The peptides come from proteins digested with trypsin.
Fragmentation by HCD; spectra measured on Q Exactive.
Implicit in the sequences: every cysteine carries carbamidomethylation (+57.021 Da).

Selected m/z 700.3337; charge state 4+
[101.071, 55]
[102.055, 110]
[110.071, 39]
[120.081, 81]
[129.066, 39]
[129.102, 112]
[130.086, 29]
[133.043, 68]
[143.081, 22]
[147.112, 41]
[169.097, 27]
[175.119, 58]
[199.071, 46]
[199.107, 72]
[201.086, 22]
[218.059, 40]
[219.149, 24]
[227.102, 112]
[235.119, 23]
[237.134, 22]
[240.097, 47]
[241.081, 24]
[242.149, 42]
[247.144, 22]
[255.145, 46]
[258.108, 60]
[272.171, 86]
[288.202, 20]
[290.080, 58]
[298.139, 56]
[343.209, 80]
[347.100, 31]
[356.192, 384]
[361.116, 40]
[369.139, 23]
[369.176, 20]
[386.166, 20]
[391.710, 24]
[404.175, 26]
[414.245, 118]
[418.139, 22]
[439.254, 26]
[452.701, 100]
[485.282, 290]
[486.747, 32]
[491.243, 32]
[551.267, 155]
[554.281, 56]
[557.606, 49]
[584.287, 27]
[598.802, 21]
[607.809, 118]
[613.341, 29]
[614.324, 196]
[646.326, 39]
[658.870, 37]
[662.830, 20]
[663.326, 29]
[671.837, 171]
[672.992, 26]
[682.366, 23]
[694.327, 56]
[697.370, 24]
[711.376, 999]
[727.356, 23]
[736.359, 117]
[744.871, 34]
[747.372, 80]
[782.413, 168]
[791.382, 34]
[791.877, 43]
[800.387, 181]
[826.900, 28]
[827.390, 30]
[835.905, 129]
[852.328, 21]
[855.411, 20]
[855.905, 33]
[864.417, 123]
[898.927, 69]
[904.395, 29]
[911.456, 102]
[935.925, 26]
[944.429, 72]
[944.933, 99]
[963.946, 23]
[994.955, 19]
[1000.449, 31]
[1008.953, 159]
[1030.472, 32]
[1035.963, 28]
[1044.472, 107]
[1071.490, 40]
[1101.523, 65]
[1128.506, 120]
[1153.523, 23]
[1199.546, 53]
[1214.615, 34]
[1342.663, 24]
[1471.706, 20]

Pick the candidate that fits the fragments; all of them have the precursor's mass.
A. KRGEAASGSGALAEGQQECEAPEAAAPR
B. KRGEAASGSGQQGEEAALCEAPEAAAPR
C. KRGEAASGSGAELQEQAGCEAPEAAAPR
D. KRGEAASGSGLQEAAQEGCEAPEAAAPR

KRGEAASGSGAELQEQAGCEAPEAAAPR (C).

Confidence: 99%
Assignments: [(101.071, "imm. Q"), (102.055, "imm. E"), (129.066, "internal GA"), (133.043, "imm. C(cam)"), (143.081, "internal AA"), (169.097, "internal AP"), (175.119, "y1"), (199.107, "internal PE-CO"), (201.086, "internal EA"), (218.059, "internal GC"), (227.102, "internal PE"), (240.097, "internal QE-H2O"), (242.149, "internal LQ"), (255.145, "y2-NH3"), (258.108, "internal QE"), (272.171, "y2"), (290.080, "internal CE"), (298.139, "internal EAP"), (343.209, "y3"), (347.100, "internal GCE"), (356.192, "y7^2+"), (361.116, "internal CEA"), (369.176, "internal APEA"), (386.166, "internal QEQ"), (391.710, "y8^2+"), (414.245, "y4"), (418.139, "internal AGCE"), (485.282, "y5"), (486.747, "b11^2+"), (491.243, "b15^3+"), (551.267, "b12^2+"), (557.606, "b17^3+"), (598.802, "b13-H2O^2+"), (607.809, "b13^2+"), (613.341, "b6"), (614.324, "y6"), (662.830, "b14-H2O^2+"), (663.326, "b14-NH3^2+"), (671.837, "b14^2+"), (682.366, "b7-H2O"), (711.376, "y7"), (727.356, "b15-H2O^2+"), (736.359, "b15^2+"), (782.413, "y8"), (791.382, "b16-H2O^2+"), (791.877, "b16-NH3^2+"), (800.387, "b16^2+"), (826.900, "b17-H2O^2+"), (835.905, "b17^2+"), (855.411, "b18-H2O^2+"), (855.905, "b18-NH3^2+"), (864.417, "b18^2+"), (911.456, "y9"), (935.925, "b19-NH3^2+"), (944.429, "b19^2+"), (944.933, "b19^2+ 13C"), (1008.953, "b20^2+"), (1035.963, "b21-NH3^2+"), (1044.472, "b21^2+"), (1071.490, "y10"), (1101.523, "b12"), (1128.506, "y11"), (1199.546, "y12"), (1214.615, "b13"), (1342.663, "b14"), (1471.706, "b15")]